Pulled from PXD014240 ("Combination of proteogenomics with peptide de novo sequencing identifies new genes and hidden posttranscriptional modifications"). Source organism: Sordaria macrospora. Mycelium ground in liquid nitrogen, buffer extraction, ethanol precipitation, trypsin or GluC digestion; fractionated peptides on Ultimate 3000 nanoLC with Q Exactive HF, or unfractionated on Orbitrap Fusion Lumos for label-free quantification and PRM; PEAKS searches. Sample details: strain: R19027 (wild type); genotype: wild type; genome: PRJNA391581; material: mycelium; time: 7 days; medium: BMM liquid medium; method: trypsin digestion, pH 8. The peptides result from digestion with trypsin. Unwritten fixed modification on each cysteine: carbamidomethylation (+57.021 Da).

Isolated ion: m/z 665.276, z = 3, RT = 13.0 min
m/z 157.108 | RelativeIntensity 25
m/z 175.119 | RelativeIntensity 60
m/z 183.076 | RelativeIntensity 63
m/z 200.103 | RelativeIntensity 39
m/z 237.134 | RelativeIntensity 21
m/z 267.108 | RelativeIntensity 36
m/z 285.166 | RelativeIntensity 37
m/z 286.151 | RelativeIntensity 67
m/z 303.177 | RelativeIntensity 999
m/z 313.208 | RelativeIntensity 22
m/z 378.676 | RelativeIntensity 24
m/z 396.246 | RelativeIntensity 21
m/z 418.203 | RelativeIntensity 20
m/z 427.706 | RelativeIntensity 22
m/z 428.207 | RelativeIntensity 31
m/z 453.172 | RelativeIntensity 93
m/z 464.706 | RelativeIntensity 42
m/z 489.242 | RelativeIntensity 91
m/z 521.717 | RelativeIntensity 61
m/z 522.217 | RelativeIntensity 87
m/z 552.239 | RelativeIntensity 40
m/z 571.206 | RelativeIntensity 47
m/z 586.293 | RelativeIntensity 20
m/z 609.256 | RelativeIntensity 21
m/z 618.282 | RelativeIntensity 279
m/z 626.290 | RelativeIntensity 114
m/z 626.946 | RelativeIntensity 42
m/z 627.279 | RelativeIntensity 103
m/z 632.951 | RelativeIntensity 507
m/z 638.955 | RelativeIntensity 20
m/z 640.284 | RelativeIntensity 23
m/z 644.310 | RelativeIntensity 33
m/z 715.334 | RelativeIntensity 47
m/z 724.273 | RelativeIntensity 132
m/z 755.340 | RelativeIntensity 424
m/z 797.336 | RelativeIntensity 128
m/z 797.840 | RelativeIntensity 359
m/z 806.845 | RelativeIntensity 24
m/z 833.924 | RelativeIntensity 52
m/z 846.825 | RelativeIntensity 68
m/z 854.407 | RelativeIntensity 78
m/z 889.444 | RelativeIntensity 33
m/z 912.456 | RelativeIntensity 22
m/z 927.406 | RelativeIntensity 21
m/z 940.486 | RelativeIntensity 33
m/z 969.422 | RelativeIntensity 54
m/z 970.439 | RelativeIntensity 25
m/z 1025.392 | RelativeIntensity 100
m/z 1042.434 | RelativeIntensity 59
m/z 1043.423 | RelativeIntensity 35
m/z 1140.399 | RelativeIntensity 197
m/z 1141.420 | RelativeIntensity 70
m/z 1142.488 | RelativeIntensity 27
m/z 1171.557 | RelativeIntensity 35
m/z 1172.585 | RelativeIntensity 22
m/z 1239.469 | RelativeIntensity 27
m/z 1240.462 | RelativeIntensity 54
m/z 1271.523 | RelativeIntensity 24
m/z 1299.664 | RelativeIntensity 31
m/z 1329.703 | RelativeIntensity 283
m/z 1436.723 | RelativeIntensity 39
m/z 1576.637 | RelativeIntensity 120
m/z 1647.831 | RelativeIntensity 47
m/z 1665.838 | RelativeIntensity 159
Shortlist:
1) RRT(+79.97)DDWDDVHEADQR [possible, 55%]
Precursor neutral mass: 1992.806 Da
Marked peaks:
  157.108 b2^2
  175.119 y1
  237.134 int(VH)
  267.108 int(HE)
  285.166 y2-H2O
  286.151 y2-NH3
  303.177 y2
  313.208 b2
  396.246 b3-H3PO4
  418.203 y3
  427.706 y7^2
  453.172 int(HEAD)
  489.242 y4
  521.717 b8-H3PO4^2
  609.256 b4
  618.282 y5
  626.290 b5-H3PO4
  724.273 b5
  755.340 y6
  797.336 b13-H3PO4^2
  854.407 y7
  927.406 b7-H3PO4
  969.422 y8
  1025.392 b7
  1042.434 b8-H3PO4
  1140.399 b8
  1239.469 b9
  1576.637 b12